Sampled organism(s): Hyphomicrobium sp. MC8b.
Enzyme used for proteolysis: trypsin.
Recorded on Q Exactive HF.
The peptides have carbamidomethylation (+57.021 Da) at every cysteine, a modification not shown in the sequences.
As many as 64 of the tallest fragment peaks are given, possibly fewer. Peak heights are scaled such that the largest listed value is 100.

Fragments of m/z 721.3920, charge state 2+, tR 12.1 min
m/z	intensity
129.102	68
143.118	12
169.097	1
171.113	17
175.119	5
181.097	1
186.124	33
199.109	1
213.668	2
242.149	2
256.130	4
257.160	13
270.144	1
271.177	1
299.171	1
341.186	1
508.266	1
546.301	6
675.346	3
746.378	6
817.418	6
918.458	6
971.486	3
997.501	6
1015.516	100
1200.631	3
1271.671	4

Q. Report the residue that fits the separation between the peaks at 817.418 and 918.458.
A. That is a gap of 101.040, so it matches threonine (T) (residue mass 101.048).

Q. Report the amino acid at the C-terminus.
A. R, arginine.

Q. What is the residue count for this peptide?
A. Length: 15 residues.

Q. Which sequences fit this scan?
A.
1. AVAGKPTAAEATAQR: confident

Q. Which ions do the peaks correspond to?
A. 143.118 (a(2)); 171.113 (b(2)); 175.119 (y(1)); 181.097 (internal PT-H2O); 186.124 (internal GK); 199.109 (internal PT); 242.149 (b(3)); 257.160 (internal AGK); 270.144 (internal PTA); 271.177 (a(4)); 299.171 (b(4)); 508.266 (y(10)^2); 546.301 (y(5)); 675.346 (y(6)); 746.378 (y(7)); 817.418 (y(8)); 918.458 (y(9)); 997.501 (y(10)-H2O); 1015.516 (y(10)); 1200.631 (y(12)); 1271.671 (y(13))

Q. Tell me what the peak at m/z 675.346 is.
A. m/z 675.346 corresponds to y(6), i.e. the last 6 residues (EATAQR), charge 1+.